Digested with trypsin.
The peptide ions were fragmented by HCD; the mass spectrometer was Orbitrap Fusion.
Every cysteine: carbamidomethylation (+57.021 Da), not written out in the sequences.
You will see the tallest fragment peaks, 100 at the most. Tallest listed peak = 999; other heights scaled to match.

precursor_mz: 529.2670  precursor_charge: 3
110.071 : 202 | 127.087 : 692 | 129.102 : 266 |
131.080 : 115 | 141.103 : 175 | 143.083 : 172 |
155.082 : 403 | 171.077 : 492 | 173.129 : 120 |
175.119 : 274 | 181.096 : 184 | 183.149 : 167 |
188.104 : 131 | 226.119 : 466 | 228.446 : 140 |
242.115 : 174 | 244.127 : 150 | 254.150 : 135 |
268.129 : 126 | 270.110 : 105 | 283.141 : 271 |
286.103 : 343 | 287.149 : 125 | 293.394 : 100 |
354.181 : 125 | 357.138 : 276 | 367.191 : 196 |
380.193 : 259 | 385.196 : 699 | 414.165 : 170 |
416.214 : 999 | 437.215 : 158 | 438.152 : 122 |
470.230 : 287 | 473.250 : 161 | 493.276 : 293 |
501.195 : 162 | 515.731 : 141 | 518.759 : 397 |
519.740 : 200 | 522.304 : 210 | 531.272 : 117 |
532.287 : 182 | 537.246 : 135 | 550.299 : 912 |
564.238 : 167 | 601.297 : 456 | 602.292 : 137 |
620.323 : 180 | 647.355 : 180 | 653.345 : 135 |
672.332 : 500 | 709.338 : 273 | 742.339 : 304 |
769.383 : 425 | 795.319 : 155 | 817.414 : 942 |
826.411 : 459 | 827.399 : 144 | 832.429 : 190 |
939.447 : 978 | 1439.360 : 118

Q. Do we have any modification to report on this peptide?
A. Yes. On the peptide: oxidation on P9.

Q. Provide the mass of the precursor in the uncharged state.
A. That works out to 1584.779 Da: (m/z − 1.00728) × 3.

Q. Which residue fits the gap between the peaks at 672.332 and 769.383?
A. The match is proline (P): gap 97.051, residue mass 97.053.

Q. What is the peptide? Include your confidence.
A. {"GPAGPIGPP[+15.9949]GPAGQPGDK": 0.85}

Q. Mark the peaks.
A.
- a2+, 127.09
- y1-H2O+, 129.10
- internal P[+15.9949]G-CO, 143.08
- b2+, 155.08
- internal P[+15.9949]G, 171.08
- b3+, 226.12
- y2-H2O+, 244.13
- internal GPP[+15.9949], 268.13
- internal PGD, 270.11
- b4+, 283.14
- b5+, 380.19
- y8++, 385.20
- y4+, 416.21
- y10++, 470.23
- b6+, 493.28
- y11++, 518.76
- a7+, 522.30
- b7-H2O+, 532.29
- b7+, 550.30
- y6+, 601.30
- b8+, 647.36
- y7+, 672.33
- y8+, 769.38
- b10+, 817.41
- y9+, 826.41
- y10+, 939.45